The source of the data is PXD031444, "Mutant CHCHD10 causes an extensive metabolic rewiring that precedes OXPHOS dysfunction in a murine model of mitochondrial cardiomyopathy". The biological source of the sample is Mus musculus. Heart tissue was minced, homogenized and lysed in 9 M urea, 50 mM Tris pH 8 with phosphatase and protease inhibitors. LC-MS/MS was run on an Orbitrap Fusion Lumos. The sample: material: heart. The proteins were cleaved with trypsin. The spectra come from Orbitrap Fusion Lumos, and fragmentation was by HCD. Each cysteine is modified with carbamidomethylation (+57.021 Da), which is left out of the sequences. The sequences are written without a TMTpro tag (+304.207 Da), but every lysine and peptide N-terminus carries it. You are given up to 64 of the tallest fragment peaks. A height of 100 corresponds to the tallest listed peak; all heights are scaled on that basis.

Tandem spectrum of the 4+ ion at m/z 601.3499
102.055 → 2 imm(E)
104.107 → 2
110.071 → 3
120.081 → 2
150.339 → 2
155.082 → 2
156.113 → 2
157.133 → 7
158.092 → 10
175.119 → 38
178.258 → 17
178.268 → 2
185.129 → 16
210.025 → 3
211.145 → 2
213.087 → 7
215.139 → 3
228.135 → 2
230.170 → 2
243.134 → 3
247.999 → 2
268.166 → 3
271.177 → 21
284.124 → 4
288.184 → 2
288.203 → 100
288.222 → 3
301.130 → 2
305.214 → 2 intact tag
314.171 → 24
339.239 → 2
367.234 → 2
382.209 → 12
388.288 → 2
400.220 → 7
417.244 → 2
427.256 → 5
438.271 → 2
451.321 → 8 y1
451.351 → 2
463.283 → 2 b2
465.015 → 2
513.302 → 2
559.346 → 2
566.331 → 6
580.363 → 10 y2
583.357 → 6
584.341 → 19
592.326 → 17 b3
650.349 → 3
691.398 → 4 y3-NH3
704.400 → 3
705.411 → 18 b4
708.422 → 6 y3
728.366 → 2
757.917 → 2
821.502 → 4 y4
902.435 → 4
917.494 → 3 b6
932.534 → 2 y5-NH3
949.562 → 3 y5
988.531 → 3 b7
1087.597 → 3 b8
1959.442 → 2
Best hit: SAELPDAVGPIVQLQEK - firm, 99%
Molecular formula: C95[13C]14H182N22[15N]4O33 | Calculated monoisotopic mass: 2401.3714 Da | Error: -0.4 ppm | Intensity explained: 19% | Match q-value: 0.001 | Source protein: KH domain-containing RNA-binding protein QKI (Qki, Q9QYS9) | Protein's organism: Mus musculus | Observed mass: 2401.370 Da | Residues whose order the peaks leave open: S1-A2, P5-D6, G9-V12